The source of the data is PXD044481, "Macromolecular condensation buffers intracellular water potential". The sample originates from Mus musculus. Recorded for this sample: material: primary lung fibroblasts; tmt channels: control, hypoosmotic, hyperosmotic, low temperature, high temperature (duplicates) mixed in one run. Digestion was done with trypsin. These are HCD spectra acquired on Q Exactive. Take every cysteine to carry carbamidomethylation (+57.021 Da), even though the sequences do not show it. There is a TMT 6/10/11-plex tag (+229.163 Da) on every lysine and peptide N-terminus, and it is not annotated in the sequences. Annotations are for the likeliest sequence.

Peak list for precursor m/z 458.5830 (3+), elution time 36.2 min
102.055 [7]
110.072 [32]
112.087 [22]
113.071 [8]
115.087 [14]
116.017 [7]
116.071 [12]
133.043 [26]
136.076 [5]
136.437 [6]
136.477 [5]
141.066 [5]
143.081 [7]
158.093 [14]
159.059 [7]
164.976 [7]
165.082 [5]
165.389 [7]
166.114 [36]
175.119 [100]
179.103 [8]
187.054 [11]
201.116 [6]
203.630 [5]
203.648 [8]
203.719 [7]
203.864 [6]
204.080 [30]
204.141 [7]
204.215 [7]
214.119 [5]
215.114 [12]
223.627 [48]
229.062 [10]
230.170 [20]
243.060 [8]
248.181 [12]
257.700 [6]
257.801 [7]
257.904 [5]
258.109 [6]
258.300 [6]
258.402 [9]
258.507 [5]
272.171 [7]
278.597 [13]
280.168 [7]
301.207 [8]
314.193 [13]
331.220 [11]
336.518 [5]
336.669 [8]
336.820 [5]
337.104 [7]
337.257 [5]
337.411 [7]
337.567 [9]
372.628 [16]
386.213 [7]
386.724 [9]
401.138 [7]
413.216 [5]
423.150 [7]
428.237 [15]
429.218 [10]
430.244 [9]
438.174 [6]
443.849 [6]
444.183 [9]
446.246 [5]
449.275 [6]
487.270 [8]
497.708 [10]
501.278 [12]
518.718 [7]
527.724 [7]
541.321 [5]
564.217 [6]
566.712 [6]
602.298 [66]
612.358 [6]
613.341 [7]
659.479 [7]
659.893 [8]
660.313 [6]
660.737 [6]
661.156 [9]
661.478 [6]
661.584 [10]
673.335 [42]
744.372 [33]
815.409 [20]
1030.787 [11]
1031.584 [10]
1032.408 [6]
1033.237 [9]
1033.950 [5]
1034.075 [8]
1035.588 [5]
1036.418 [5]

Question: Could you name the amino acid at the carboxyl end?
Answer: R, that is, arginine.

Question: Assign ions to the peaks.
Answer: [(175.119, "y1"), (331.220, "y2"), (166.114, "y2^2"), (446.246, "y3"), (223.627, "y3^2"), (280.168, "y4^2"), (386.724, "y7^2"), (301.207, "b1"), (487.270, "b3"), (602.298, "b4"), (673.335, "b5"), (744.372, "b6"), (815.409, "b7"), (158.093, "y1-17"), (314.193, "y2-17"), (428.237, "y3-18"), (429.218, "y3-17"), (215.114, "y3-17^2"), (541.321, "y4-18"), (613.341, "y5-17"), (214.119, "int(AAA)"), (258.109, "int(DAA)"), (102.055, "Imm-E"), (112.087, "Imm-R-17"), (230.170, "intact tag")]

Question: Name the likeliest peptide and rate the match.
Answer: AEGDAAALN[Deamidated]RR (confidence 99%)

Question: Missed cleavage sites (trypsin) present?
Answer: The chain stayed uncut after R10, which makes 1.